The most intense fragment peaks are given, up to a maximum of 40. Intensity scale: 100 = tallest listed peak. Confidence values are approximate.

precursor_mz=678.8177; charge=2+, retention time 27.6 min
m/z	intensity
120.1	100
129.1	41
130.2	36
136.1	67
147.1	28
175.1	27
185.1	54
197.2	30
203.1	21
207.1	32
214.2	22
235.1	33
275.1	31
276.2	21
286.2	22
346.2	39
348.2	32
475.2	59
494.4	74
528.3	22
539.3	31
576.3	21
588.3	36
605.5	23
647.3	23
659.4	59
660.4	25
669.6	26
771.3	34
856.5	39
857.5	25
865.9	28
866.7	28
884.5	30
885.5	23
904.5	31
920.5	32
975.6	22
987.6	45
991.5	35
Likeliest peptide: FSMANM(ox)AIEAGAK
Confidence: good
PTMs: oxidation on M6; Formula: C57H93N15O19S2; Error: -0.4 ppm; Bonds covered: 10 of 12; Protein's organism: Ruminiclostridium cellulolyticum; Measured neutral mass: 1355.621 Da
What each peak is: 129.1 -> y1-H2O, 147.1 -> y1, 207.1 -> a2, 235.1 -> b2, 275.1 -> y3, 346.2 -> y4, 348.2 -> b3-H2O, 475.2 -> y5, 588.3 -> y6, 605.5 -> y12++, 659.4 -> y7, 660.4 -> y7 M+1, 669.6 -> precursor-H2O++, 920.5 -> y9, 991.5 -> y10

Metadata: The sample: organism: Ruminiclostridium cellulolyticum + Desulfovibrio vulgaris + Methanospirillum hungatei + Methanosaeta concilii; strain: H10 + Hildenborough + JF-1 + GP6; material: cells (quad-culture cell pellet); medium: modified VM medium with 10 g/L cellulose. The enzyme used for digestion was trypsin. Instrument and fragmentation method: LTQ Orbitrap Elite, HCD. Low-resolution MS/MS; allow 0.5 m/z on fragment masses.